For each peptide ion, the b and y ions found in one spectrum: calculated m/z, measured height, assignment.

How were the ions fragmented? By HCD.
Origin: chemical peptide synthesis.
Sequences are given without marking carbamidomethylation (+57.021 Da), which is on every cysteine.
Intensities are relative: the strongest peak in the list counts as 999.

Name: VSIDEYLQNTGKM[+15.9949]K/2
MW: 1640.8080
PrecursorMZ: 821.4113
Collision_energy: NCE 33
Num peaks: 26
147.1128 139 y1
187.1077 561 b2
294.1482 356 y2
300.1918 51 b3
411.7105 31 y7^2
415.2187 253 b4
422.2432 102 y3
468.2526 25 y8^2
479.2646 292 y4
544.2613 117 b5
549.7842 66 y9^2
580.3123 255 y5
614.3055 150 y10^2
671.8190 190 y11^2
694.3552 508 y6
728.3610 217 y12^2
771.8771 257 y13^2
820.4087 38 b7
822.4138 999 y7
935.4979 647 y8
948.4673 31 b8
1098.5612 454 y9
1227.6038 208 y10
1342.6307 449 y11
1455.7148 68 y12
1542.7468 30 y13

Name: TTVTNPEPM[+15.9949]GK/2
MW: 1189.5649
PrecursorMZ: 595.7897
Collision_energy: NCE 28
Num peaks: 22
147.1128 17 y1
203.1026 215 b2
204.1343 49 y2
302.1711 68 b3
337.6625 39 y6^2
351.1697 12 y3
394.6840 43 y7^2
403.2187 94 b4
445.2078 22 y8^2
448.2224 427 y4
494.7420 38 y9^2
517.2617 49 b5
545.2659 11 y10^2
577.2650 36 y5
614.3144 4 b6
674.3178 999 y6
743.3570 10 b7
788.3607 272 y7
889.4084 489 y8
987.4452 3 b9
988.4768 203 y9
1089.5245 9 y10

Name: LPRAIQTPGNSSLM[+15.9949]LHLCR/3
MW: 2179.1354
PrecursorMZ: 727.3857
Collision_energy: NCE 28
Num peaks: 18
175.1190 540 y1
335.1496 309 y2
423.2097 254 y6^2
448.2337 490 y3
479.7517 209 y7^2
585.2926 635 y4
611.8306 255 b12^2
679.4250 263 b6
698.3766 417 y5
700.8423 684 y12^2
741.8903 214 b14^2
780.4727 999 b7
798.4323 193 b15^2
845.4120 392 y6
866.9618 405 b16^2
923.5038 251 b17^2
958.4961 373 y7
1222.6538 226 b12

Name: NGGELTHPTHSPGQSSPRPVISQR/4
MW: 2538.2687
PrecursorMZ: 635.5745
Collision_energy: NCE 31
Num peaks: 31
172.0717 246 b2
175.1190 110 y1
229.0931 121 b3
358.1357 146 b4
470.2600 374 y13^3
471.2198 29 b5
499.2707 114 y14^3
522.7465 62 b10^2
544.9570 103 y15^3
562.2606 20 b17^3
563.8200 93 y10^2
566.2625 89 b11^2
572.2675 28 b6
578.6396 27 y16^3
610.9905 431 y17^3
614.2944 54 b18^3
656.3600 182 y12^2
656.6768 250 y18^3
690.3594 452 y19^3
699.4148 54 y6
704.8864 999 y13^2
709.3264 56 b7
728.0540 432 y20^3
748.4024 274 y14^2
771.0682 210 y21^3
790.0754 516 y22^3
794.3610 29 b16^2
809.0825 536 y23^3
816.9319 60 y15^2
867.4557 91 y16^2
915.9821 514 y17^2

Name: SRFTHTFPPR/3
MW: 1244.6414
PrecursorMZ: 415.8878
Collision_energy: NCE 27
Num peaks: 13
175.1190 694 y1
185.1159 88 y3^2
244.1404 44 b2
272.1717 178 y2
315.1613 354 b5^2
365.6852 349 b6^2
369.2245 999 y3
391.2088 35 b3
439.2194 58 b7^2
492.2565 257 b4
516.2929 503 y4
617.3406 457 y5
629.3154 246 b5